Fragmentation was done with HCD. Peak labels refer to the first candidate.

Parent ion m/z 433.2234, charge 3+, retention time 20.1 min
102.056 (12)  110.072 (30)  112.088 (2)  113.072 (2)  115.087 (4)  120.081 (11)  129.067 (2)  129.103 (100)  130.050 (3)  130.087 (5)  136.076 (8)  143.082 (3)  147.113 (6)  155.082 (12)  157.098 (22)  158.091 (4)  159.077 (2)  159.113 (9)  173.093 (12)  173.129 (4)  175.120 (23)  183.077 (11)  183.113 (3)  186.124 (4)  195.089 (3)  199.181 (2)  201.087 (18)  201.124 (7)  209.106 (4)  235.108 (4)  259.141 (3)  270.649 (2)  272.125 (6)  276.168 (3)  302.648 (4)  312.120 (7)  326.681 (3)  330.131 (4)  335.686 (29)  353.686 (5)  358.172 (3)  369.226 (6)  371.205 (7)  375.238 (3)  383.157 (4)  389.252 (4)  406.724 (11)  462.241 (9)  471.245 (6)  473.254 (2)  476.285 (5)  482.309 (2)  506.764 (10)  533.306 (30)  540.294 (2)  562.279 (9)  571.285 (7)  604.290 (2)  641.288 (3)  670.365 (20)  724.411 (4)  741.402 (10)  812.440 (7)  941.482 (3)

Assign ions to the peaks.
{"175.120": "y1+", "276.168": "y2+", "375.238": "y3+", "476.285": "y4+", "533.306": "y5+", "670.365": "y6+", "335.686": "y6++", "741.402": "y7+", "371.205": "y7++", "812.440": "y8+", "406.724": "y8++", "941.482": "y9+", "471.245": "y9++", "506.764": "y10++", "571.285": "y11++", "157.098": "b1+", "562.279": "b11++", "158.091": "y1-NH3+", "259.141": "y2-NH3+", "326.681": "y6-H2O++", "462.241": "y9-H2O++", "129.103": "a1+", "115.087": "int AA-CO", "143.082": "int AA", "159.077": "int GT", "173.093": "int EA-CO", "173.129": "int TV-CO", "183.077": "int EA-H2O", "183.113": "int TV-H2O", "195.089": "int HG", "201.087": "int EA", "201.124": "int TV", "209.106": "int AH", "272.125": "int AEA", "312.120": "int EAE-H2O", "330.131": "int EAE", "102.056": "imm(E)", "110.072": "imm(H)", "112.088": "imm(R-NH3)"}

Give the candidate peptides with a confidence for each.
[Carbamyl]-IEAEAAHGTVTR [firm]

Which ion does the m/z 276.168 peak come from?
Identity of m/z 276.168: y2+ - the last 2 residues (TR), charge 1+.